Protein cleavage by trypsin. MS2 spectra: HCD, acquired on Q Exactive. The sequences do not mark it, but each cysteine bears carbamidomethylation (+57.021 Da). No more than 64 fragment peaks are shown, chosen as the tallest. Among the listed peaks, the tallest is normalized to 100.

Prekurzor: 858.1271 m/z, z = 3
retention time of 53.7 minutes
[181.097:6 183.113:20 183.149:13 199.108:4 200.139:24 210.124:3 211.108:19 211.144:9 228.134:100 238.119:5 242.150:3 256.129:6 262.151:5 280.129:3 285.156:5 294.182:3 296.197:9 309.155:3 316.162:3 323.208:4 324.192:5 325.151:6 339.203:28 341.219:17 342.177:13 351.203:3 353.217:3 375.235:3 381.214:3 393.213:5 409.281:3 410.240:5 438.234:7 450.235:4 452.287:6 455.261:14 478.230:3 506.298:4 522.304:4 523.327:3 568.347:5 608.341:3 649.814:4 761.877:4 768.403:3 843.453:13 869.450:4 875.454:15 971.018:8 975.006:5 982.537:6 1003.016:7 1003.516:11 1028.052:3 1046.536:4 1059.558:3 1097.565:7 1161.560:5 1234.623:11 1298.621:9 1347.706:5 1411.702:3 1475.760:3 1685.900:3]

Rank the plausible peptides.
{"INLNLGPTPIQIHDLTYM[Oxidation]FLSR": "very strong"}

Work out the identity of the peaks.
181.097 (int. PT-H2O); 183.149 (int. PI-CO); 199.108 (int. PT); 200.139 (a2); 210.124 (b2-H2O); 211.108 (b2-NH3); 211.144 (int. PI); 228.134 (b2); 238.119 (int. GPT-H2O); 242.150 (int. IQ); 256.129 (int. GPT); 262.151 (y2); 285.156 (int. NLG); 323.208 (b3-H2O); 324.192 (b3-NH3); 339.203 (int. PIQ); 341.219 (b3); 342.177 (int. NLN); 375.235 (y3); 438.234 (b4-NH3); 452.287 (int. PIQI); 455.261 (b4); 522.304 (y4); 568.347 (b5); 608.341 (b6-NH3); 649.814 (y10++); 761.877 (y12-NH3++); 768.403 (y6-CH4SO); 843.453 (y14-CH4SO++); 869.450 (y7-CH4SO); 875.454 (y14++); 971.018 (y17-CH4SO++); 982.537 (y8-CH4SO); 1003.016 (y17++); 1003.516 (y17++ isotope); 1046.536 (y8); 1059.558 (y18++); 1097.565 (y9-CH4SO); 1161.560 (y9); 1234.623 (y10-CH4SO); 1298.621 (y10); 1347.706 (y11-CH4SO); 1411.702 (y11); 1475.760 (y12-CH4SO); 1685.900 (y14-CH4SO)

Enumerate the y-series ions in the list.
y2, y3, y4, y8, y9, y10, y11, y14, y17 and y18.